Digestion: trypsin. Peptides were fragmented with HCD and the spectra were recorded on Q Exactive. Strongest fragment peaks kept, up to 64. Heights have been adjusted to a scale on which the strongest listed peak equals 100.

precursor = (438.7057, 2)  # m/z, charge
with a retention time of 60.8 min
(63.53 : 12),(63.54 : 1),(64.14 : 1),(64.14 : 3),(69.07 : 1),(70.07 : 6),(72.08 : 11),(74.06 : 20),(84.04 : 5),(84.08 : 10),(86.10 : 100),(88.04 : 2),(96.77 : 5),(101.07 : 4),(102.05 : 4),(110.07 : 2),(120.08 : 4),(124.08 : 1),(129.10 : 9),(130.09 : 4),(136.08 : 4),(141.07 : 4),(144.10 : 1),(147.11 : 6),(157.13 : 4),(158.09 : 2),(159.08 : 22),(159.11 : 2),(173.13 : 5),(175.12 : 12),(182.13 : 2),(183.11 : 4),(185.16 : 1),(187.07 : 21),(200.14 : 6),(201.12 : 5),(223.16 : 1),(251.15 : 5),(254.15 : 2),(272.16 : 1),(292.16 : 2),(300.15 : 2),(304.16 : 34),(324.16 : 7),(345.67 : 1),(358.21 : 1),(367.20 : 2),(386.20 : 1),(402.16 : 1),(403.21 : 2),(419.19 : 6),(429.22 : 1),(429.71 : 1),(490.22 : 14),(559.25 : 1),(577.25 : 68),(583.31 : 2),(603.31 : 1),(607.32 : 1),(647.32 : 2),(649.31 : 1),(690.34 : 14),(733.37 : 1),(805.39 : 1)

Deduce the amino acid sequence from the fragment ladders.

The neutral mass calculated from the precursor m/z 438.7057 and charge 2+ is 875.397 Da.

Stepping through the y ions from the C-terminus, beginning from water plus a proton (19.018):
y1 175.12: +156.10 = R
y2 304.16: +129.04 = E
y3 419.19: +115.03 = D
y4 490.22: +71.03 = A
y5 577.25: +87.03 = S
y6 690.34: +113.09 = L/I
The gap from the last y ion to the whole peptide (MH+) is 186.06, which corresponds to a gap that fits W, or A + D, or E + G (order open)

b series, read from the N-terminus, beginning at a proton (1.007):
b ion 187.07: +186.06 = a gap that fits W, or A + D, or E + G (order open)
b ion 300.15: +113.08 = L/I

That gives <gap 186.06>LSADER; these steps do not settle the rest. Any L could be I.

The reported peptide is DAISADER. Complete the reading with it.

- DA: calculated 186.064, observed 186.06
Peptide mass: 875.398 Da (calculated).

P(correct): 0.99
Peak assignments: immonium E-H2O 84.04 | immonium L/I 86.10 | a1 88.04 | immonium E 102.05 | y1-NH3 158.09 | a2 159.08 | internal-IS-CO 173.13 | y1 175.12 | internal-IS-H2O 183.11 | b2 187.07 | internal-IS 201.12 | a3 272.16 | b3 300.15 | y2 304.16 | y6²⁺ 345.67 | y3-NH3 402.16 | y3 419.19 | y4 490.22 | y5-H2O 559.25 | y5 577.25 | y6 690.34